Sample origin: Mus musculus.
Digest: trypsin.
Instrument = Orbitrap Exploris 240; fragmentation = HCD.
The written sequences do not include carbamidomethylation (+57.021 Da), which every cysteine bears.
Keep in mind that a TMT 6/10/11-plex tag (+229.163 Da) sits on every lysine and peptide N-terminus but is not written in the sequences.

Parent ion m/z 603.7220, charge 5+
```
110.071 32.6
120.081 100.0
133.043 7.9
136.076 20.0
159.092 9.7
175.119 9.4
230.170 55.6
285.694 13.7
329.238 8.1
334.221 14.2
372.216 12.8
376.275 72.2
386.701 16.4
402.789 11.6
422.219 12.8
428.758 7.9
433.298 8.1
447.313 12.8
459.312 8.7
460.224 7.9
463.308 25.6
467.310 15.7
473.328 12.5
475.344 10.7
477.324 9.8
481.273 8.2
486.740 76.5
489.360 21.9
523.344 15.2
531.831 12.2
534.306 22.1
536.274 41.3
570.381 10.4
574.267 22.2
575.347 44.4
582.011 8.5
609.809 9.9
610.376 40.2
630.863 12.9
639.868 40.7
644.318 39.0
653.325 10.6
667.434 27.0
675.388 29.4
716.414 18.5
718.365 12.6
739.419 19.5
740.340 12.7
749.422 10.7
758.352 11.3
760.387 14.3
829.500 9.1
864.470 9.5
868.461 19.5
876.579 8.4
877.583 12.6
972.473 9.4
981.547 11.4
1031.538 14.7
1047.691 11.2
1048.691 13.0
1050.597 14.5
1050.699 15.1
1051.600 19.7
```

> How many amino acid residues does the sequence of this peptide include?
A total of 20 residues.

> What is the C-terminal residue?
Residue: lysine (K).

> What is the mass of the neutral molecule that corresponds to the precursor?
It comes to 3013.574 Da, via (m/z − 1.00728) × 5.

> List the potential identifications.
NHYQAEVFSVNFAESEEAKK (0.98)

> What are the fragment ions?
Imm-F: 120.081
b6++: 486.740
y1: 376.275
intact tag: 230.170
y6++: 575.347
b7++: 536.274
y7++: 639.868
b9-H2O++: 644.318
Imm-H: 110.071
y8++: 675.388
Imm-Y: 136.076
b4++: 386.701
y4++: 467.310
y7-H2O++: 630.863
b5++: 422.219
y5++: 531.831
y3++: 402.789
b9++: 653.325
b8++: 609.809
b6: 972.473
b2: 481.273

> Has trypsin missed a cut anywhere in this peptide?
1, after K19.

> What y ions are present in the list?
y1, y3, y4, y5, y6, y7 and y8.

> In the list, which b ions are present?
b2, b4, b5, b6, b7, b8 and b9.